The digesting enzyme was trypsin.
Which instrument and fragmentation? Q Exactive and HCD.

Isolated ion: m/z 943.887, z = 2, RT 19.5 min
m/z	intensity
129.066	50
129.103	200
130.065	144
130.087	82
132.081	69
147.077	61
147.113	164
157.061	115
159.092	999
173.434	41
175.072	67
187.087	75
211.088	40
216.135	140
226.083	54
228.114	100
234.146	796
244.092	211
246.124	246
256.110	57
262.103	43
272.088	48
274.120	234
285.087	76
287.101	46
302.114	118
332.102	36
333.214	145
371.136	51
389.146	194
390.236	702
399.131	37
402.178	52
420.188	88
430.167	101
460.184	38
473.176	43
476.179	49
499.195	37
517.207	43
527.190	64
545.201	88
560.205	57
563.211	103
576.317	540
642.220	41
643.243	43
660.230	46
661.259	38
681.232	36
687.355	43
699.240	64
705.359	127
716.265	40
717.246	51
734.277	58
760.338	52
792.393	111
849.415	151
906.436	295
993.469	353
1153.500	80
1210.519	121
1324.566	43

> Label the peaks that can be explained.
147.11 = y1 +K; 234.15 = y2 +S; 333.21 = y3 +V; 390.24 = y4 +G; 576.32 = y5 +W; 705.36 = y6 +E; 792.39 = y7 +S; 849.42 = y8 +G; 906.44 = y9 +G; 993.47 = y10 +S; 1153.50 = y11 +C(cam); 1210.52 = y12 +G; 1324.57 = y13 +N; 175.07 = b2 +SS; 262.10 = b3 +S; 563.21 = b5 +WD; 734.28 = b7 +NG; 129.10 = y1-H2O; 130.09 = y1-NH3; 216.14 = y2-H2O; 687.36 = y6-H2O; 157.06 = b2-H2O; 244.09 = b3-H2O; 545.20 = b5-H2O; 660.23 = b6-NH3; 716.27 = b7-H2O; 717.25 = b7-NH3; 147.08 = a2; 246.12 = int(SW-CO); 256.11 = int(SW-H2O); 274.12 = int(SW); 287.10 = int(DNG); 302.11 = int(WD); 332.10 = int(NGC(cam)); 371.14 = int(SWD-H2O); 389.15 = int(SWD); 460.18 = int(GSEW); 473.18 = int(WDNG); 476.18 = int(SSWD); 159.09 = Imm-W

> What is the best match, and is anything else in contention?
SSSWDNGC(cam)SGGSEWGVSK - confident

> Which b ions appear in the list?
b2, b3, b5 and b7.

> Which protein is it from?
DNA-directed RNA polymerase V subunit 1 (NRPE1, Q5D869), residues 1316 to 1333; it is shared, with other genes numbering 5.